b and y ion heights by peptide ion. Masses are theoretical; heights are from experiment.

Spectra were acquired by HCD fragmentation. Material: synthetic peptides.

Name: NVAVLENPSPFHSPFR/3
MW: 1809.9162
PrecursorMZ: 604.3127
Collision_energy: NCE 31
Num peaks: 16
175.119 215 y1+
214.119 889 b2+
285.156 760 b3+
419.240 248 y3+
444.230 235 y7++
506.272 272 y4+
536.272 376 y9++
593.294 602 y10++
657.815 364 y11++
714.357 686 y12++
763.891 453 y13++
790.399 314 y6+
799.410 999 y14++
887.452 663 y7+
1071.537 709 y9+
1185.580 173 y10+

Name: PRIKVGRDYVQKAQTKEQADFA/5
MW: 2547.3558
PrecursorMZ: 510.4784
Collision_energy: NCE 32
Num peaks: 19
237.123 648 y2+
248.174 115 b4++
254.161 160 b2+
308.191 339 b8+++
438.254 146 b11+++
461.783 810 b8++
504.632 409 b13+++
543.314 901 b9++
581.000 245 b15+++
592.849 683 b10++
623.699 206 b16+++
656.878 999 b11++
666.713 423 b17+++
709.399 392 b18+++
720.925 556 b12++
733.078 436 b19+++
756.444 222 b13++
765.741 326 y20+++
771.421 991 b20+++

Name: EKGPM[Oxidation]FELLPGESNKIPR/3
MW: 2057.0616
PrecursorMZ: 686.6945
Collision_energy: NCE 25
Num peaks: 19
175.119 369 y1+
258.145 79 b2+
272.172 254 y2+
315.166 55 b3+
357.716 63 y6++
385.256 63 y3+
418.186 53 b7++
499.275 999 y9++
513.351 72 y4+
555.817 129 y10++
714.426 102 y6+
750.414 86 y13++
872.459 63 y15++
900.490 89 y8+
900.969 510 y16++
948.450 159 b8+
997.543 695 y9+
1061.534 247 b9+
1110.627 58 y10+

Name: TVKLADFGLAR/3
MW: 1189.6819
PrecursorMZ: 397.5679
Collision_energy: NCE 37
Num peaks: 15
175.119 451 y1+
180.124 24 y3++
201.123 71 b2+
246.156 452 y2+
314.687 7 b6++
329.218 39 b3+
359.240 279 y3+
416.262 999 y4+
442.302 106 b4+
513.340 46 b5+
563.330 304 y5+
628.366 88 b6+
678.357 62 y6+
749.394 142 y7+
862.478 120 y8+

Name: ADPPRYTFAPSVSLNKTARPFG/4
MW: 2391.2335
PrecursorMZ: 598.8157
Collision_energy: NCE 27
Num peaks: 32
187.071 171 b2+
320.160 27 y3+
324.677 7 y6++
388.724 13 y7++
401.198 8 b7++
445.746 18 y8++
458.589 175 y13+++
474.732 35 b8++
476.262 11 y4+
482.268 19 y14+++
502.288 16 y9++
510.251 68 b9++
545.804 32 y10++
547.299 31 y5+
582.305 8 b16+++
595.338 26 y11++
638.854 62 y12++
648.346 82 y6+
671.362 8 y18+++
687.380 443 y13++
703.713 198 y19+++
722.899 56 y14++
736.064 999 y20+++
774.406 15 y21+++
776.441 27 y7+
796.433 18 y15++
801.389 14 b7+
890.484 35 y8+
948.457 15 b8+
1003.568 9 y9+
1019.495 26 b9+
1090.600 15 y10+

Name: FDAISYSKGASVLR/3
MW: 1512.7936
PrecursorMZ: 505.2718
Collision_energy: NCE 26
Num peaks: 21
175.119 21 y1+
237.655 2 y4++
263.103 352 b2+
288.203 11 y2+
334.140 210 b3+
365.732 24 y7++
387.271 6 y3+
409.248 61 y8++
447.224 16 b4+
474.303 34 y4+
490.780 111 y9++
534.296 752 y10++
545.341 19 y5+
590.838 321 y11++
602.362 150 y6+
626.356 999 y12++
683.870 622 y13++
730.457 35 y7+
817.489 58 y8+
980.552 18 y9+
1067.584 31 y10+

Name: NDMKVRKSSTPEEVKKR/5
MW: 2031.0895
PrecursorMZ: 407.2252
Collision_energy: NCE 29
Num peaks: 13
175.119 122 y1+
265.692 227 y4++
295.843 235 y7+++
303.214 111 y2+
330.214 69 y5++
431.309 159 y3+
443.261 999 y7++
515.302 129 y13+++
530.377 75 y4+
558.000 179 y14+++
601.680 73 y15+++
659.420 178 y5+
788.462 123 y6+

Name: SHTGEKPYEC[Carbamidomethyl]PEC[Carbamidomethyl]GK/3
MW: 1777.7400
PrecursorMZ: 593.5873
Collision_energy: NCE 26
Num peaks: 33
147.113 30 y1+
204.134 42 y2+
225.098 824 b2+
295.634 14 y5++
320.656 4 b6++
326.146 126 b3+
364.165 91 y3+
369.182 23 b7++
375.649 26 y6++
383.167 6 b4+
450.714 36 b8++
493.208 9 y4+
512.210 35 b5+
515.235 49 b9++
570.228 127 y9++
590.260 193 y5+
595.251 80 b10++
634.276 68 y10++
640.305 41 b6+
643.777 6 b11++
698.797 13 y11++
708.298 31 b12++
727.308 344 y12++
750.291 99 y6+
777.832 999 y13++
788.314 8 b13++
816.825 20 b14++
879.333 60 y7+
900.421 6 b8+
1029.464 14 b9+
1042.397 21 y8+
1139.450 105 y9+
1189.494 9 b10+

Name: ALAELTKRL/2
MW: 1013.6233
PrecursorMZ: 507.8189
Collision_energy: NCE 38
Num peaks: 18
132.102 9 y1+
185.128 664 b2+
256.166 144 b3+
259.176 20 y4++
288.203 76 y2+
315.719 79 y5++
380.240 68 y6++
385.208 42 b4+
415.758 209 y7++
416.298 95 y3+
442.272 4 b8++
472.300 69 y8++
498.292 3 b5+
517.346 542 y4+
630.430 581 y5+
759.472 443 y6+
830.509 999 y7+
943.594 29 y8+

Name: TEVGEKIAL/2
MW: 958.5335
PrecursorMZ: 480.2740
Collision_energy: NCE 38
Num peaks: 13
132.102 183 y1+
203.139 102 y2+
231.098 999 b2+
316.223 12 y3+
330.166 26 b3+
387.187 25 b4+
444.318 103 y4+
516.230 32 b5+
573.361 17 y5+
630.382 118 y6+
644.325 16 b6+
729.451 65 y7+
757.409 32 b7+

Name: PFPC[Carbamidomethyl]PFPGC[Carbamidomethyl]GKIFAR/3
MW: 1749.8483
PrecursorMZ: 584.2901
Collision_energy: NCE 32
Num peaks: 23
175.119 100 y1+
245.128 359 b2+
246.156 13 y2+
342.181 12 b3+
393.224 50 y3+
426.231 20 y7++
454.742 29 y8++
502.212 119 b4+
503.269 999 y9++
506.309 90 y4+
576.803 161 y10++
599.265 13 b5+
625.329 612 y11++
634.404 15 y5+
691.425 70 y6+
705.344 222 y12++
753.871 263 y13++
827.405 21 y14++
851.456 22 y7+
908.477 70 y8+
1005.530 507 y9+
1152.598 33 y10+
1249.651 269 y11+